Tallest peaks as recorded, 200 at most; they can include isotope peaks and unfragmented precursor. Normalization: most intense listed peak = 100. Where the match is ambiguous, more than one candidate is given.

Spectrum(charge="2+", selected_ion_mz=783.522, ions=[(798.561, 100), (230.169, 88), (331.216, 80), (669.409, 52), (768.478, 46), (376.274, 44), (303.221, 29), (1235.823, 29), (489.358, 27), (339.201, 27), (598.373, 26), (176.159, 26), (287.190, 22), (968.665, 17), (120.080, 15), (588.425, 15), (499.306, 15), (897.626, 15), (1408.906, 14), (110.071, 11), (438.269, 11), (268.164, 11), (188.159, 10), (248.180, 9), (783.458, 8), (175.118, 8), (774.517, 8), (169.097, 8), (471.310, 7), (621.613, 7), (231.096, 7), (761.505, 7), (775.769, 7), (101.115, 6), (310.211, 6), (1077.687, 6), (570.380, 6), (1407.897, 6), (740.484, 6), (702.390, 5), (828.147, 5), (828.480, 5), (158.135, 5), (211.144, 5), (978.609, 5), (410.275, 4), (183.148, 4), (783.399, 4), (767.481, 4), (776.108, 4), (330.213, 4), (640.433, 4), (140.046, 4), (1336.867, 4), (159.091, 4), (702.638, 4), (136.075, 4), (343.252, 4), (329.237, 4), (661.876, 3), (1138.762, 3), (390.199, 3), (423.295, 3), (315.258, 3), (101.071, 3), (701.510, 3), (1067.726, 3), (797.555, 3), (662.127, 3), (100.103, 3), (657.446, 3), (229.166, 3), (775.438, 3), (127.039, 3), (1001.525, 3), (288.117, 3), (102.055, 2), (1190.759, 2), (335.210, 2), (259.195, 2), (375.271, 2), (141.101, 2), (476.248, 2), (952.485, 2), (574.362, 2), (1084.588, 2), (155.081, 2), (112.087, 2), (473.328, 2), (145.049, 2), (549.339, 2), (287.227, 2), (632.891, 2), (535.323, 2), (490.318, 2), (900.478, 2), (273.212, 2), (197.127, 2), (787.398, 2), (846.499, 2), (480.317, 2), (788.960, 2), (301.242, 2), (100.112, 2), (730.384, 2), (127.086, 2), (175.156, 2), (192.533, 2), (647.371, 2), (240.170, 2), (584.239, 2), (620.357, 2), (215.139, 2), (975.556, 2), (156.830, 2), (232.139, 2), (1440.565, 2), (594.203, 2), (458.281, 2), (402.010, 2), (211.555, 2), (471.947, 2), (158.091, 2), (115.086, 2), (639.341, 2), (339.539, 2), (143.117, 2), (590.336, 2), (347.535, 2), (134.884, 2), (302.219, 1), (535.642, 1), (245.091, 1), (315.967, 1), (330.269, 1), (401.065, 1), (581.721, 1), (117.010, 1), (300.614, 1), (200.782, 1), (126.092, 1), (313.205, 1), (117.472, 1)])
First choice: (+229.16)-TPAVAVPLVLK(+229.16)
Est. probability: 99%
Elemental formula: C69[13C]8H134N14[15N]2O17
Matched intensity: 65%
Cleavages seen: 10 of 10
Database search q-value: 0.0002
Taxon: Nematostella vectensis
Order not fixed by the main ion series: none
Ion assignments: 141.101 int. PA-CO, 169.097 int. PA, 183.148 int. PL-CO, 197.127 int. VP, 211.144 int. PL, 230.169 tag ion, 268.164 int. PAV, 303.221 a1, 310.211 int. VPL, 331.216 b1, 339.201 int. PAVA, 376.274 y1, 423.295 int. PLVL, 438.269 int. PAVAV, 471.310 a3, 489.358 y2, 499.306 b3, 535.323 int. PAVAVP, 570.380 a4, 588.425 y3, 598.373 b4, 669.409 b5, 701.510 y4, 740.484 a6, 768.478 b6, 774.517 parent-H2O 2+, 798.561 y5, 897.626 y6, 968.665 y7, 978.609 b8, 1067.726 y8, 1077.687 b9, 1138.762 y9, 1190.759 b10, 1235.823 y10

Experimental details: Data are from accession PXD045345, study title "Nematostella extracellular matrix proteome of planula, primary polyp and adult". Sample from Nematostella vectensis. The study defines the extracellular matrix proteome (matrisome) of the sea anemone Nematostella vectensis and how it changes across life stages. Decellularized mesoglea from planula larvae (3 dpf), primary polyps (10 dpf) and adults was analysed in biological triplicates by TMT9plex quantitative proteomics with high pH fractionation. Conditions of this sample: material: decellularized mesoglea (extracellular matrix). Digestion was done with trypsin. MS used: Q Exactive.